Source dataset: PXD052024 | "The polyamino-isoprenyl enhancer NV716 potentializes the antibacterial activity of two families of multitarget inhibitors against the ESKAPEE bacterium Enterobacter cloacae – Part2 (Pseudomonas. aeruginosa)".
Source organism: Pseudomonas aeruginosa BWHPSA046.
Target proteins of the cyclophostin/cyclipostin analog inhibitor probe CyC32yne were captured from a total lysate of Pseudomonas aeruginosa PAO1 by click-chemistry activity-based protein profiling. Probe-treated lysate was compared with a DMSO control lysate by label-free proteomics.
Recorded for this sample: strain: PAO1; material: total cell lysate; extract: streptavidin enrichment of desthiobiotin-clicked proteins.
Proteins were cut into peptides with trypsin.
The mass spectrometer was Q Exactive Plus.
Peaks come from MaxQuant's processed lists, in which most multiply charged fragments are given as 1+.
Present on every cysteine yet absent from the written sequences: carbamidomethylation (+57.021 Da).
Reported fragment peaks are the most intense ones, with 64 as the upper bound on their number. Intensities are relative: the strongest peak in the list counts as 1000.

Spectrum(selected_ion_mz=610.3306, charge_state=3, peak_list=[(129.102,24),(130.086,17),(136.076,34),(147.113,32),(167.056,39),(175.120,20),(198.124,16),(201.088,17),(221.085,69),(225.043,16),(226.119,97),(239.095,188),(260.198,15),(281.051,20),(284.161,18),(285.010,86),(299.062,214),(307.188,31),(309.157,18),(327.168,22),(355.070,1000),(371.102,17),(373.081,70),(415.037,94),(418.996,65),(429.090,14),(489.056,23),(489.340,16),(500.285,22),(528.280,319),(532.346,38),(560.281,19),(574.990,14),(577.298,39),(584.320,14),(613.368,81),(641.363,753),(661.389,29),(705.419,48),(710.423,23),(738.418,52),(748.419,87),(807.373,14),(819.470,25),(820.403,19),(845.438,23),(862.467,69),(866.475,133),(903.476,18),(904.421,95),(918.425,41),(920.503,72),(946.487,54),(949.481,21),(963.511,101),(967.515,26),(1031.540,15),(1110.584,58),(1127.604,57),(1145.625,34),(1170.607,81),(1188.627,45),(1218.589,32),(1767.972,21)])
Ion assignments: 147.113: y1+ +K, 260.198: y2+ +I, 532.346: y4+ +TK(carb), 661.389: y5+ +E, 748.419: y6+ +S, 862.467: y7+ +N, 963.511: y8+ +T, 1188.627: y10+ +PQ, 528.280: b4+, 641.363: b5+ +I, 738.418: b6+ +P, 866.475: b7+ +Q, 967.515: b8+ +T, 129.102: y1-H2O+, 130.086: y1-NH3+, 845.438: y7-NH3+, 946.487: y8-NH3+, 1170.607: y10-H2O+, 500.285: a4+, 613.368: a5+, 710.423: a6+, 309.157: internal PQT-H2O, 327.168: internal PQT
Best match: LREEIPQTNSETK(carb)IK [0.90]
Chemical formula: C77H133N23O28 | Explained intensity: 42% | Bond coverage: 10 of 14 | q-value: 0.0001 | Species: Pseudomonas aeruginosa | Residues whose order the peaks leave open: L1-E4, T12-K13